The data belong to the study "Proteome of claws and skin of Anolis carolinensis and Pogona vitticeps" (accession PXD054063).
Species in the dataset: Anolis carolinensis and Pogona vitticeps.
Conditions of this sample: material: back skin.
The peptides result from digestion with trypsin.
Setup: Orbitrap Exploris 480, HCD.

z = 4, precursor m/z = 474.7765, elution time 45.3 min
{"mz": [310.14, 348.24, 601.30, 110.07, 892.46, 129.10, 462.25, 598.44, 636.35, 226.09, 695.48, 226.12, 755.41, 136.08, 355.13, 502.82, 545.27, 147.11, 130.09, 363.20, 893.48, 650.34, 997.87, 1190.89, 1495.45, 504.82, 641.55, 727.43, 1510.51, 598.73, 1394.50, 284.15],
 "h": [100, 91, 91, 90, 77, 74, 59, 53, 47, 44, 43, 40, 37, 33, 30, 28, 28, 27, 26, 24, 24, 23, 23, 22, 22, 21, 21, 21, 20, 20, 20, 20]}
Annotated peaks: y1+ at 147.11 | y5+ at 598.44 | y6+ at 695.48 | y6++ at 348.24 | y9++ at 502.82 | b5+ at 545.27 | b7+ at 755.41 | b8+ at 892.46 | b11++ at 601.30 | y1-H2O+ at 129.10 | y1-NH3+ at 130.09 | int PPD at 310.14 | H immonium at 110.07
First choice: TTARDPIHPPDPPIKLK
Probability correct: 90%
Mods: none
Formula: C86H142N24O24
Calculated mass: 1895.0629 Da
Precursor mass error: +7.4 ppm
Cleavages seen: 6 of 16
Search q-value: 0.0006
Observed mass: 1895.077 Da